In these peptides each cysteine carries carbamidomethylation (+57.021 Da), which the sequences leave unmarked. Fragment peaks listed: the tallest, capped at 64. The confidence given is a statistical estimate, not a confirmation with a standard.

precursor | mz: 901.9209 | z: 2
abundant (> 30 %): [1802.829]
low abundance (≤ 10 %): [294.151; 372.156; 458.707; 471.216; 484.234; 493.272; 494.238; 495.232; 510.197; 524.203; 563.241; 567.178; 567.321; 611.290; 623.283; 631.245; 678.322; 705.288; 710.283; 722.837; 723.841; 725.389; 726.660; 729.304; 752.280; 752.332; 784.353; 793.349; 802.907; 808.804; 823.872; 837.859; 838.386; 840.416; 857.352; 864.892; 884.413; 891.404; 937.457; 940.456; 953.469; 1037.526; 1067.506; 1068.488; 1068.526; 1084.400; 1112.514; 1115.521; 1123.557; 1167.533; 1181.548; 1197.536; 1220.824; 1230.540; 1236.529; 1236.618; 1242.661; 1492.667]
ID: GVHAEEGWPN[+0.9840]SAYGVTK
Estimated confidence: fairly confident
Mods: deamidation on N10 | Chemical formula: C80H115N21O27 | Calculated mass: 1801.8271 Da | Precursor mass error: +0.1 ppm | Explained intensity: 12% | Protein match: Carbonyl reductase [NADPH] 1 (Cbr1, P48758) | Location: 182-198 | Taxon: Mus musculus | Observed mass: 1801.827 Da | Order taken from the database: G1-V2, A4-E5, S11-A12, Y13-K17
Marked peaks: b3 = 294.151; b5 = 494.238; y5 = 567.321; b6 = 623.283; y7 = 725.389; y15²⁺ = 823.872; y8 = 840.416; y16-NH3²⁺ = 864.892; y9 = 937.457; y10 = 1123.557; b12 = 1236.529; y14-NH3 = 1492.667

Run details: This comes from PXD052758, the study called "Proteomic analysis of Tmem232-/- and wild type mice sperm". In terms of species, the sample is from Mus musculus. Recorded for this sample: material: sperm from caudal epididymis; time: 8 weeks old; multiplexed genotypes: Tmem232 knockout and wild type. The protease used was trypsin. Data were collected on timsTOF Pro. The software merged each recognised isotope cluster into one peak at charge 1.